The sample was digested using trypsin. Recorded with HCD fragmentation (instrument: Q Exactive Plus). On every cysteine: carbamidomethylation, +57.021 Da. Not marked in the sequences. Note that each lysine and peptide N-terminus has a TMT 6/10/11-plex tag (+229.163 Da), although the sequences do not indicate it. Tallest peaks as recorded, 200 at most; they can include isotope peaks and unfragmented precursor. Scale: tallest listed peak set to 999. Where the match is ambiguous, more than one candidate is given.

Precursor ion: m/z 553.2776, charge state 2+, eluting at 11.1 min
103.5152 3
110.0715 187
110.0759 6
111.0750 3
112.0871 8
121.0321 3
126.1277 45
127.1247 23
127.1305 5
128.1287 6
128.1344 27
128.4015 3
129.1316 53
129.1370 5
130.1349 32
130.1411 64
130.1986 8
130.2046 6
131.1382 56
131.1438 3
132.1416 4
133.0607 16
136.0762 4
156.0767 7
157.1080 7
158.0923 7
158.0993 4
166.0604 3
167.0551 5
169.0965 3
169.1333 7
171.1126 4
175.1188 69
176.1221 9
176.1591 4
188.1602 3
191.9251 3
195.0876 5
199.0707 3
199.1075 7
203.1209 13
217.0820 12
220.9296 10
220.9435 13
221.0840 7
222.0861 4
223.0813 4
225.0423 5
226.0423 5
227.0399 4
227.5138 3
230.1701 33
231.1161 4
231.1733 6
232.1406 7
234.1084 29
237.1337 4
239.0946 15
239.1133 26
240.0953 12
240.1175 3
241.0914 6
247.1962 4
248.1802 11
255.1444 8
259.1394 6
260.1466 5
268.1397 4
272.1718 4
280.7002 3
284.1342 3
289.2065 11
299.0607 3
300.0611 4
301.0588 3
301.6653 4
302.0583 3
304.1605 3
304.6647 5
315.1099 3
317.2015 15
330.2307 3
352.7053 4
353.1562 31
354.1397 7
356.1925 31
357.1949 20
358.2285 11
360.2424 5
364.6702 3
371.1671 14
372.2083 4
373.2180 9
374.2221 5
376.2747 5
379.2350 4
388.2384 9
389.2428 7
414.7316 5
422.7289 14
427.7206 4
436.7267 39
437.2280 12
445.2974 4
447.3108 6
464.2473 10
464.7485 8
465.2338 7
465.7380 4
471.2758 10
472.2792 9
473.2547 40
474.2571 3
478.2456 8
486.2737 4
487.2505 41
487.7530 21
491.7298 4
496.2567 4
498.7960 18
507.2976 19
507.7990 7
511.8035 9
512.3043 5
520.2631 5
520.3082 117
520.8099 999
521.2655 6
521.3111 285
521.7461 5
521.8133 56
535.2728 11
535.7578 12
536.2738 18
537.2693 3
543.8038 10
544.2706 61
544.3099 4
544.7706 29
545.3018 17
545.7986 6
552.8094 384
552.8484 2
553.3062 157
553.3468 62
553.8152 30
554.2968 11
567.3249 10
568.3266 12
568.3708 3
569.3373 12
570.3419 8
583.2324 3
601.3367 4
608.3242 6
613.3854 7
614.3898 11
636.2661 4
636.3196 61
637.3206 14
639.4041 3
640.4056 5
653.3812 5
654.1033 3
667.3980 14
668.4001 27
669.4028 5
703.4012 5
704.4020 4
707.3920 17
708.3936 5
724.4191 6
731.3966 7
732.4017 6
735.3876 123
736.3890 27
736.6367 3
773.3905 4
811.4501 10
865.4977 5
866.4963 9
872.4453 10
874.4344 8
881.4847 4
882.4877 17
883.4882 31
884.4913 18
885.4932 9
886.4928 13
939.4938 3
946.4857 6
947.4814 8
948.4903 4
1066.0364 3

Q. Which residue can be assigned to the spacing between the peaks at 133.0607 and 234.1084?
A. The distance between the peaks is 101.0477, which fits the residue mass of threonine (T), 101.0477.

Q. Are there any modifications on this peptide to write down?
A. Negative.

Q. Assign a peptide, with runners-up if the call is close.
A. QDYVHTN
How sure: 99%

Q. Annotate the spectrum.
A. imm(H) at 110.0715, imm(H) isotope at 111.0750, reporter at 126.1277, reporter at 127.1247, reporter at 127.1305, reporter at 128.1287, reporter at 128.1344, reporter at 129.1316, reporter at 129.1370, reporter at 130.1349, reporter at 130.1411, reporter at 131.1382, reporter at 131.1438, reporter isotope at 132.1416, y1 at 133.0607, imm(Y) at 136.0762, y2-NH3 at 217.0820, whole tag at 230.1701, whole tag isotope at 231.1733, y2 at 234.1084, a1 at 330.2307, y3-H2O at 353.1562, y3-NH3 at 354.1397, b1 at 358.2285, y3 at 371.1671, b5-H2O++ at 427.7206, b5++ at 436.7267, b5++ isotope at 437.2280, b2 at 473.2547, b2 isotope at 474.2571, b6-H2O++ at 478.2456, b6++ at 487.2505, b6++ isotope at 487.7530, p-H2O++ at 544.2706, p-H2O++ isotope at 544.7706, a3 at 608.3242, b3 at 636.3196, b3 isotope at 637.3206, a4 at 707.3920, a4 isotope at 708.3936, b4 at 735.3876, b4 isotope at 736.3890, b5 at 872.4453

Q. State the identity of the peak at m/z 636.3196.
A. The peak at m/z 636.3196 comes from b3, that is, the first 3 residues (QDY), charge 1+.

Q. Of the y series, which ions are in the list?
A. y1, y2 and y3.

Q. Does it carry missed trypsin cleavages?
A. Zero missed sites.

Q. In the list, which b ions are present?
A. b1, b2, b3, b4, b5 and b6.